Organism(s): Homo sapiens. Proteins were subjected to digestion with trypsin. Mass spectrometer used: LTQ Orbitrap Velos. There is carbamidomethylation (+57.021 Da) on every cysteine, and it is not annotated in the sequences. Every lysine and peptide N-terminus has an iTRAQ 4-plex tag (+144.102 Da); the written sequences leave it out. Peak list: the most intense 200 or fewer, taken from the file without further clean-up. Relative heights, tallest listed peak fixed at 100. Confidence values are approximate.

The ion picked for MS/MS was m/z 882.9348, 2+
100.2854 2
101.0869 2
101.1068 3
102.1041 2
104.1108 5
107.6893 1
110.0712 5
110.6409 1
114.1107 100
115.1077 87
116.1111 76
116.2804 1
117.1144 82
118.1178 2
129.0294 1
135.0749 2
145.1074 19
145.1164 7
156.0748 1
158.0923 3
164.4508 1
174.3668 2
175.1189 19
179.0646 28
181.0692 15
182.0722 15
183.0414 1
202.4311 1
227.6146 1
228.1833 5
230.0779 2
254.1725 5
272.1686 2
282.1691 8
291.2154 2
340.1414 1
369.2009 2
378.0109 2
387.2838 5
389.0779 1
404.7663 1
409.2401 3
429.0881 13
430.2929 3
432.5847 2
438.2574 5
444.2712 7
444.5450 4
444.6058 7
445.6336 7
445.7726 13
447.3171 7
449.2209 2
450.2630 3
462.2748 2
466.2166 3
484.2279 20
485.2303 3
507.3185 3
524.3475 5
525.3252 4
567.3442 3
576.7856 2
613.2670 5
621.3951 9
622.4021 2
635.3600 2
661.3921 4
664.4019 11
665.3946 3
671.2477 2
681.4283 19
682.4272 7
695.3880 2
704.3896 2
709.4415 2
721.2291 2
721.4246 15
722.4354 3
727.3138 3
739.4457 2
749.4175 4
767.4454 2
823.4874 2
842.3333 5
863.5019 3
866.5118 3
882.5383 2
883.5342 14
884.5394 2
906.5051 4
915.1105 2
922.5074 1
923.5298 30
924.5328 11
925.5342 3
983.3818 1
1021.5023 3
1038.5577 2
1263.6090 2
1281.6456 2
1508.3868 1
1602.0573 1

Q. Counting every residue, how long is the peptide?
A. It contains 13 residues.

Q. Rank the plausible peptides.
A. HSDENDGGQPHKR [firm]

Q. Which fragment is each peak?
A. 175.12 is y_1, 447.32 is y_2, 681.43 is y_4, 866.51 is y_6, 923.53 is y_7, 1038.56 is y_8, 1281.65 is y_10, 282.17 is b_1, 369.20 is b_2, 484.23 is b_3, 613.27 is b_4, 727.31 is b_5, 842.33 is b_6, 158.09 is y_1-NH3, 430.29 is y_2-NH3, 567.34 is y_3-NH3, 664.40 is y_4-NH3, 906.51 is y_7-NH3, 466.22 is b_3-H2O, 254.17 is a_1, 230.08 is int(DGG), 507.32 is int(PHK), 110.07 is H immonium, 114.11 is reporter ion, 115.11 is reporter ion, 116.11 is reporter ion, 117.11 is reporter ion, 118.12 is reporter ion M+1, 485.23 is b_3 M+1, 682.43 is y_4 M+1, 924.53 is y_7 M+1, 925.53 is y_7 M+2

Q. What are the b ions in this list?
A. b1, b2, b3, b4, b5 and b6.

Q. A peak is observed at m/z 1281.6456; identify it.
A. What appears at m/z 1281.6456 is y_10, namely the last 10 residues (ENDGGQPHKR), charge 1+.

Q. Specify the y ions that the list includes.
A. y1, y2, y4, y6, y7, y8 and y10.

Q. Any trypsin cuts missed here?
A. The peptide has 1, after K12.